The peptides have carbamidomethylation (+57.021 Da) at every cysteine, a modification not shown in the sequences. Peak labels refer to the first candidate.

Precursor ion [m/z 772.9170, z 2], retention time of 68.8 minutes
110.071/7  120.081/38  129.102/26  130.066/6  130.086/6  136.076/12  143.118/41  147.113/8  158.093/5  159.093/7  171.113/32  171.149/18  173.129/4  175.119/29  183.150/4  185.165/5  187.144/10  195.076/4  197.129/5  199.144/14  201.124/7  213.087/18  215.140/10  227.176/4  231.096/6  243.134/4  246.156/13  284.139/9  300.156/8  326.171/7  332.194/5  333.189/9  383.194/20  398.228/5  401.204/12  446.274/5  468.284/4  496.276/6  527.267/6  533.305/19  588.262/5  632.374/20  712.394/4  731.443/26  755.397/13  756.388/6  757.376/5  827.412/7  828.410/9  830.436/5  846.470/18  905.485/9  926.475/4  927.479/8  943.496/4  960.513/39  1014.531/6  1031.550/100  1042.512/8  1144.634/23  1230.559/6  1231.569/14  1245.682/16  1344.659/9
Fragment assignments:
y1 175.12
y3 333.19
y4 446.27
y5 533.31
y6 632.37
y7 731.44
y8 846.47
y9 960.51
y10 1031.55
y11 1144.63
y12 1245.68
b2 171.11
b3 300.16
b4 401.20
y1-NH3 158.09
y10-NH3 1014.53
b4-H2O 383.19
b5-H2O 496.28
a2 143.12
int(VV-CO) 171.15
int(SL-CO) 173.13
int(TI-CO) 187.14
int(TI-H2O) 197.13
int(VV) 199.14
int(SL) 201.12
int(ET-H2O) 213.09
int(TI) 215.14
int(ET) 231.10
int(LE) 243.13
Putative peptide: GLETIANDVVSLASR
Confidence: confident
Not ruled out: -
Molecular formula: C65H113N19O24
Error: -0.7 ppm
Source protein: Acetyltransferase component of pyruvate dehydrogenase complex (DLAT, A0A5F9C6Y0)
Order not fixed by the main ion series: G1-L2, A13-S14

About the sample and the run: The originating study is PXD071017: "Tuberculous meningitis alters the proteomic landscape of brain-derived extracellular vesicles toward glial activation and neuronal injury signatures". The biological source of the sample is Oryctolagus cuniculus. Brain tissue EVs isolated by differential centrifugation and size exclusion chromatography; SDS solubilization, trypsin/LysC digestion, C18 desalting; nanoLC-MS/MS on Orbitrap Exploris 240, 110 min gradient, label-free. Protein digestion was performed with trypsin. The instrument in this experiment was Orbitrap Exploris 240.